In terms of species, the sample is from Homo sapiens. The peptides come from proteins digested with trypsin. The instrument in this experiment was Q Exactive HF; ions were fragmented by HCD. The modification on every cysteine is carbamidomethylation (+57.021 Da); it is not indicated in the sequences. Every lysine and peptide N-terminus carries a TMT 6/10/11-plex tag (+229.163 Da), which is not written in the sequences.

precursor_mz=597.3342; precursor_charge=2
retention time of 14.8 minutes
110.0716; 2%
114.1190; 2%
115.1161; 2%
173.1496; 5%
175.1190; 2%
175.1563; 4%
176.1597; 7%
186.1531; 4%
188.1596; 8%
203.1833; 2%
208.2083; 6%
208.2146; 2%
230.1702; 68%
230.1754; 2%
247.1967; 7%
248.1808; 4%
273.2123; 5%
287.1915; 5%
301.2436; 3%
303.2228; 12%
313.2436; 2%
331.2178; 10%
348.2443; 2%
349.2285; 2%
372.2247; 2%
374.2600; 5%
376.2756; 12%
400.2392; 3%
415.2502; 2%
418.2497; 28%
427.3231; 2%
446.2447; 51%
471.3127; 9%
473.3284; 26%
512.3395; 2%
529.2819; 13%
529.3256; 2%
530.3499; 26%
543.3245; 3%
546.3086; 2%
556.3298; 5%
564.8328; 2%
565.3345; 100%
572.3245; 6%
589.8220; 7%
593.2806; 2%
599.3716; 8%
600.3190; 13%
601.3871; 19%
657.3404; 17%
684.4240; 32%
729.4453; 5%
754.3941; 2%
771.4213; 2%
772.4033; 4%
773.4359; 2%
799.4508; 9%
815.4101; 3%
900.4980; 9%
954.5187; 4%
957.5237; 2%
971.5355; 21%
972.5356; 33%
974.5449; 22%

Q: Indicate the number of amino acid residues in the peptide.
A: A total of 7 residues.

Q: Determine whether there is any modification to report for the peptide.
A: Yep: oxidation on M3.

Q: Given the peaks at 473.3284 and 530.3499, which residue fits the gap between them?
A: The two peaks differ by 57.0215; this matches glycine (G), residue mass 57.0215.

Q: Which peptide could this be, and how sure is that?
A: TDM(+15.99)AGPK
P(correct): 0.99
Close rivals: nothing close

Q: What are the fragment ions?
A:
intact tag	230.1702
a1	303.2228
b1	331.2178
y1	376.2756
a2	418.2497
b2	446.2447
y2	473.3284
y3-H2O	512.3395
b3-CH4SO	529.2819
y3	530.3499
prec-CH4SO++	565.3345
b3	593.2806
b4-CH4SO	600.3190
y4	601.3871
b5-CH4SO	657.3404
y5-CH4SO	684.4240
b6-CH4SO	754.3941
y6-CH4SO	799.4508

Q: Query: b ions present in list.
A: b1, b2 and b3.

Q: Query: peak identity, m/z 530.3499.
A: At m/z 530.3499 the ion is y3, which denotes the last 3 residues (GPK), charge 1+.